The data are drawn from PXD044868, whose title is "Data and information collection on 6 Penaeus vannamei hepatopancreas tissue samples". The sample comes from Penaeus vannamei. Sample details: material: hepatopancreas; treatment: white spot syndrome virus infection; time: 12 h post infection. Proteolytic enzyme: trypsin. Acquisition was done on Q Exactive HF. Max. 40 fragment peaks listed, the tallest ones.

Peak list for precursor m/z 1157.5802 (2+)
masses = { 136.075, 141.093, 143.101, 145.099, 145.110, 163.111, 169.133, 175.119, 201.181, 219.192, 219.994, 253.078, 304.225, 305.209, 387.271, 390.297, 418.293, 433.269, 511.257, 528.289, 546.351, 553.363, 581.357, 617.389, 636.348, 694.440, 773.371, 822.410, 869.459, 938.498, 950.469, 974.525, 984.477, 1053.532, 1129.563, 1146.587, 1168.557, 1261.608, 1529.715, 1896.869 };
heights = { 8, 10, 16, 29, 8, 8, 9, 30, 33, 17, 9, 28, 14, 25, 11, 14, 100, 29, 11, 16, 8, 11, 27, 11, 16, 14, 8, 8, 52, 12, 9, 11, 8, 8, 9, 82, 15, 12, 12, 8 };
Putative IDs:
1. [iTRAQ8plex]-LYLEDDDPVQGEAYINR - 0.99
Elemental formula: C95[13C]7H156N25[15N]O35
Monoisotopic mass: 2313.1432 Da
Precursor mass error: +1.2 ppm
Explained intensity: 53%
Cleavages seen: 10 of 16
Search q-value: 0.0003
Protein's organism: Penaeus vannamei
Precursor neutral mass: 2313.146 Da
Peak assignments:
| m/z | ion |
|---|---|
| 175.119 | y1 |
| 636.348 | y5 |
| 822.410 | y7 |
| 950.469 | y8 |
| 1146.587 | y10 |
| 1261.608 | y11 |
| 1896.869 | y16 |
| 418.293 | b1 |
| 581.357 | b2 |
| 694.440 | b3 |
| 938.498 | b5 |
| 1053.532 | b6 |
| 1168.557 | b7 |
| 1129.563 | y10-NH3 |
| 390.297 | a1 |
| 553.363 | a2 |
| 136.075 | Imm-Y |
| 305.209 | whole tag |